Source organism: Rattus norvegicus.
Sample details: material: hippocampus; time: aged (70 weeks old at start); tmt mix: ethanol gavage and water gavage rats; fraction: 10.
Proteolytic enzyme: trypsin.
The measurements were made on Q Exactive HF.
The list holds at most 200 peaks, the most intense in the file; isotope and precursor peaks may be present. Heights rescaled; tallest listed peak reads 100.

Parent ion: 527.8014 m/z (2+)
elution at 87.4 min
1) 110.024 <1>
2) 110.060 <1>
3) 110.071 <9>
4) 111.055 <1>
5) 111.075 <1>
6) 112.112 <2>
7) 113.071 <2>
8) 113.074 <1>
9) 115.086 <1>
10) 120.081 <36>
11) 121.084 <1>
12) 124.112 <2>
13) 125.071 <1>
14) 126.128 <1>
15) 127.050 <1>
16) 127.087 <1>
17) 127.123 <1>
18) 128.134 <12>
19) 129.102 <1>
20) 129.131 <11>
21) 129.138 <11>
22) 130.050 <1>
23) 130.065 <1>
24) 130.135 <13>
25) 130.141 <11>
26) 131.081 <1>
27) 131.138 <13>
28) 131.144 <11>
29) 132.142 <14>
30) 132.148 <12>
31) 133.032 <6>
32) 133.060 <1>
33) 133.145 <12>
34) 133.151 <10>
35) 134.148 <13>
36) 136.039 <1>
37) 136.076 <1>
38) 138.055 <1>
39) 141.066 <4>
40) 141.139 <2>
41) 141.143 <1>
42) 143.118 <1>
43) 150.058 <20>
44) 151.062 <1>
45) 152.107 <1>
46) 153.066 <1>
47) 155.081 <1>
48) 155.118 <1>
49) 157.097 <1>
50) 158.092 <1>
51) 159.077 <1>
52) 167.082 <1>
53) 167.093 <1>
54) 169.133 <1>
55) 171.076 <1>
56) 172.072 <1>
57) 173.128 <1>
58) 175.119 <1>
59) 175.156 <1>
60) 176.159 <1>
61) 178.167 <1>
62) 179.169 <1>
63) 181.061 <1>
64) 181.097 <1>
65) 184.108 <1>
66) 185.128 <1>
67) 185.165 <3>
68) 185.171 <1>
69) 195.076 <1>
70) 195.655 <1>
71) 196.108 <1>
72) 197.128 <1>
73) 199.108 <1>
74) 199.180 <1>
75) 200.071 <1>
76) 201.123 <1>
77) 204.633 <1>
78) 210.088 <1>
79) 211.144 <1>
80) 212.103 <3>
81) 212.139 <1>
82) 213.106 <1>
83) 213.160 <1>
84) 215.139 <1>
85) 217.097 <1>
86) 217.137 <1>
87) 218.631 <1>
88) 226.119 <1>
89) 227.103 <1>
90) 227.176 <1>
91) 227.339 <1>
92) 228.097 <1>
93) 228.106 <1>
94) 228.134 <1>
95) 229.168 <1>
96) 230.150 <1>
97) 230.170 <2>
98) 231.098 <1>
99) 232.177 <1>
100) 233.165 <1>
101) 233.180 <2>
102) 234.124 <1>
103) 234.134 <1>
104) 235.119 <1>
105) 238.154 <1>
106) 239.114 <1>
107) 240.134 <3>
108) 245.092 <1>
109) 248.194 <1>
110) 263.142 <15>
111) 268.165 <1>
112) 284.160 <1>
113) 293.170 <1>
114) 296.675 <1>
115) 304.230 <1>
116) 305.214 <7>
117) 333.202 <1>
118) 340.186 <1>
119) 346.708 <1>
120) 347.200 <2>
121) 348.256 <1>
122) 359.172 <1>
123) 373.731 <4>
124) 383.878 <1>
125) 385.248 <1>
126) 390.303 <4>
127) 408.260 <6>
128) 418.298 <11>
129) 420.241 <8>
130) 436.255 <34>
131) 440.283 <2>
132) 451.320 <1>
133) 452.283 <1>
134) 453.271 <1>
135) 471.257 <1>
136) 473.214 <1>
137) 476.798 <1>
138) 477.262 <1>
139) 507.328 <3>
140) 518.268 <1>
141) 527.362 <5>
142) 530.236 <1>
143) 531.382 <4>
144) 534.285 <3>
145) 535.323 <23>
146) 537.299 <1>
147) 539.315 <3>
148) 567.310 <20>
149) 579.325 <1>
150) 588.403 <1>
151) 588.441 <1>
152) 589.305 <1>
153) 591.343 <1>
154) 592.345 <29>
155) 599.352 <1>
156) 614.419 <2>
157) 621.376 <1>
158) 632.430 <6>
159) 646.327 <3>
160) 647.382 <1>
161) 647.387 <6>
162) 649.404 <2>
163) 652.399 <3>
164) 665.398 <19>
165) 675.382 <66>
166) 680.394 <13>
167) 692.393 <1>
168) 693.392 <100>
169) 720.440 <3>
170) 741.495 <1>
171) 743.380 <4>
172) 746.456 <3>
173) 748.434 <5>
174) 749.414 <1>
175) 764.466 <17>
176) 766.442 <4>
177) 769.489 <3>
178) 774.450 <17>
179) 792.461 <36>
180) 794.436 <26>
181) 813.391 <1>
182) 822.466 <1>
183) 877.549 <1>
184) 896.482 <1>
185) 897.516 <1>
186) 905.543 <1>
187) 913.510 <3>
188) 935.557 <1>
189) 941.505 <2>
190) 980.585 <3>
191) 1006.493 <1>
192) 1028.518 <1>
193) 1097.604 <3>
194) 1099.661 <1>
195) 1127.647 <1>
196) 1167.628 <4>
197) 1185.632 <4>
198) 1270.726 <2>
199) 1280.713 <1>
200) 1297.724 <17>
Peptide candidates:
* [TMTpro]-MVGTVIM, probability 99%
Molecular formula: C40[13C]7H84N8[15N]2O12S2; Precursor error: -0.4 ppm; Explained intensity: 64%; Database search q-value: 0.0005; Observed mass: 1053.588 Da; Order not fixed by the main ion series: none
Marked peaks: 126.128 reporter ion, 127.123 reporter ion, 128.134 reporter ion, 129.102 int VG-CO, 129.131 reporter ion, 129.138 reporter ion, 130.135 reporter ion, 130.141 reporter ion, 131.081 int GT-CO, 131.138 reporter ion, 131.144 reporter ion, 132.142 reporter ion, 132.148 reporter ion, 133.145 reporter ion, 133.151 reporter ion, 134.148 reporter ion, 141.066 int GT-H2O, 150.058 y1, 151.062 y1 isotope, 157.097 int VG, 159.077 int GT, 173.128 int TV-CO, 185.165 int VI-CO, 201.123 int TV, 213.160 int VI, 263.142 y2, 305.214 cleaved tag, 408.260 a1, 436.255 b1, 507.328 a2, 535.323 b2, 592.345 b3, 665.398 a4, 675.382 b4-H2O, 693.392 b4, 764.466 a5, 774.450 b5-H2O, 792.461 b5, 877.549 a6, 905.543 b6